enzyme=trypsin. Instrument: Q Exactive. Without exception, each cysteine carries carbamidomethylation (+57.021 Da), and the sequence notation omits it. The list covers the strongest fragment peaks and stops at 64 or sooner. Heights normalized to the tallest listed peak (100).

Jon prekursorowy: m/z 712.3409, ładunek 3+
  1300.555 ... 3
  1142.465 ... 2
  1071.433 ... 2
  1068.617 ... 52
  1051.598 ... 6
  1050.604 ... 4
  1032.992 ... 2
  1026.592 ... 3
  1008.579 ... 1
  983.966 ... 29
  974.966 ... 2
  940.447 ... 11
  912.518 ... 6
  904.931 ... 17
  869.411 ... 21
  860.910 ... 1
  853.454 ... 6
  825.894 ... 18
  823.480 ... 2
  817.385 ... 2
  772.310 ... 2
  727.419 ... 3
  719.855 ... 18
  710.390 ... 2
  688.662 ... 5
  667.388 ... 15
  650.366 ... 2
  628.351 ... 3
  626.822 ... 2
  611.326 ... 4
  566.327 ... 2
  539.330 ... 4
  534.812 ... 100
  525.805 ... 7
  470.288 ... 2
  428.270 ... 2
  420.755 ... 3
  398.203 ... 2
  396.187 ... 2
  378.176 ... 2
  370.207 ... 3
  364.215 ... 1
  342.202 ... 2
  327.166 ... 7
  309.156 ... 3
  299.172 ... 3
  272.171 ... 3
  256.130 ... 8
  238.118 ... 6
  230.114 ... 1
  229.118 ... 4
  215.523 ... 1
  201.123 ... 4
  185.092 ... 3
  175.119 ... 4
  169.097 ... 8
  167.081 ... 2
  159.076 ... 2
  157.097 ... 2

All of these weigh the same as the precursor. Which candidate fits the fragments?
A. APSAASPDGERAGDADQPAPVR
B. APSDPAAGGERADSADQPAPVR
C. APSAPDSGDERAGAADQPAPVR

Answer A: APSAASPDGERAGDADQPAPVR. Count of matched b and y ions: 15 for A, 8 for B and 10 for C.

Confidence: 99%
Ions assigned: 157.097: internal-PS-CO, 159.076: internal-SA, 167.081: internal-PS-H2O, 169.097: b2, 175.119: y1, 185.092: internal-PS, 230.114: internal-SAA, 238.118: b3-H2O, 256.130: b3, 299.172: a4, 309.156: b4-H2O, 327.166: b4, 370.207: a5, 398.203: b5, 539.330: y5, 626.822: y12²⁺, 650.366: y6-NH3, 667.388: y6, 688.662: y21³⁺, 719.855: y14²⁺, 817.385: y16-NH3²⁺, 825.894: y16²⁺, 853.454: y8, 869.411: y17²⁺, 904.931: y18²⁺, 940.447: y19²⁺, 974.966: y20-H2O²⁺, 983.966: y20²⁺